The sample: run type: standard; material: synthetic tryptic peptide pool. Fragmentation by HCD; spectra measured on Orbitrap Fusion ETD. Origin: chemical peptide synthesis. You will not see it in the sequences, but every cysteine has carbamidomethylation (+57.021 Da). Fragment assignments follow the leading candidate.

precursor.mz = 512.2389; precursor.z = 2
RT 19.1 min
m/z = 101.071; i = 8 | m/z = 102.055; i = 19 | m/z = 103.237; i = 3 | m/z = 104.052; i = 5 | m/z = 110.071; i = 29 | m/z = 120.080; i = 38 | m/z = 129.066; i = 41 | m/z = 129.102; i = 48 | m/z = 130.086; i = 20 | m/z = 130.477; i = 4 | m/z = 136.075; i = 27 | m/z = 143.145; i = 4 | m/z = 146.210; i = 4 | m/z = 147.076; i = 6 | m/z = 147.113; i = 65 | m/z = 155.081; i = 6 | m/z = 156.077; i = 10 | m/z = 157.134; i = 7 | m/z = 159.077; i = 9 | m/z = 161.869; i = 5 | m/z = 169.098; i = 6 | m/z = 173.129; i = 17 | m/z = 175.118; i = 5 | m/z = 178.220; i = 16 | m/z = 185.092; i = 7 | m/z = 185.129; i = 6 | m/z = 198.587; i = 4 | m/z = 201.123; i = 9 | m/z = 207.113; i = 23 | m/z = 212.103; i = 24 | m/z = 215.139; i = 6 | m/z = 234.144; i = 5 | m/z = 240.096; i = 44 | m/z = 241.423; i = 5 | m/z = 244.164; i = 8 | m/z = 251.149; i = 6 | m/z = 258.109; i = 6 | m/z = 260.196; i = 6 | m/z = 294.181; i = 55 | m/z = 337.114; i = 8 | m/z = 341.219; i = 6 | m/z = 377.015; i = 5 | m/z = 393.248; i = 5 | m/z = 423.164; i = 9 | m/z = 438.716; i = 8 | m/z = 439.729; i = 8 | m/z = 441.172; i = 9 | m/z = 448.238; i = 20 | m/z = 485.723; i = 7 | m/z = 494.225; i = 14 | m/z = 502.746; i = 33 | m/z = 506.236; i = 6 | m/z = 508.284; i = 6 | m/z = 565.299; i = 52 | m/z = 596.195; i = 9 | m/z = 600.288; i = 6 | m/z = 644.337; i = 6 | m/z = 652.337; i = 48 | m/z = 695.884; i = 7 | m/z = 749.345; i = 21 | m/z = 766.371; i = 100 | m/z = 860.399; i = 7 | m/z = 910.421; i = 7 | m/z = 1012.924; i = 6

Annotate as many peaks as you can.
y1 at 147.113, y2 at 294.181, y3 at 393.248, y4 at 508.284, y5 at 565.299, y6 at 652.337, y7 at 766.371, b2 at 258.109, y1-H2O at 129.102, y1-NH3 at 130.086, y7-NH3 at 749.345, y8-H2O++ at 438.716, b2-H2O at 240.096, b4-H2O at 441.172, a1 at 102.055, imm. Q at 101.071, imm. F at 120.080

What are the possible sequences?
EQNSGDVFK
Estimated confidence: 99%

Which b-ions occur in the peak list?
b2.

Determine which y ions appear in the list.
y1, y2, y3, y4, y5, y6 and y7.

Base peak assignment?
Assignment for m/z 766.371: y7, i.e. the last 7 residues (NSGDVFK), charge 1+.